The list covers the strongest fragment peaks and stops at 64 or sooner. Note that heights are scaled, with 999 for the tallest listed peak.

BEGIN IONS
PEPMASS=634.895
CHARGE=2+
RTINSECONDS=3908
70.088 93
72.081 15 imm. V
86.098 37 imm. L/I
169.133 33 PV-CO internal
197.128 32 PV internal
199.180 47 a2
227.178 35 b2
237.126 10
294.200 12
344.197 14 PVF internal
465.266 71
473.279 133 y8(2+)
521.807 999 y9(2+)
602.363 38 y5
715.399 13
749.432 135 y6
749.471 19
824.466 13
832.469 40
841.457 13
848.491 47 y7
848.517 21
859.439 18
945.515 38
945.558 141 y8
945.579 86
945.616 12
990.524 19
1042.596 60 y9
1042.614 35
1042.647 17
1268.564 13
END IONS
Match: LLPPVFNIRSL
Probability correct: 99%
Not ruled out: none in contention
Calculated monoisotopic mass: 1267.7652 Da | Backbone bonds with an ion: 5 of 10 | Taxon: Homo sapiens | Order taken from the database: N7-L11

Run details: Material from Homo sapiens was analysed. Recorded for this sample: strain: LCL 721.220; material: B-lymphoblast cell line; genotype: HLA-B*44:05 with tapasin; extract: MHC class I immunoaffinity purified peptides, acid eluted; fraction: 4. Peptides analyzed as is, no protease digest. Analysis was carried out on TripleTOF 5600.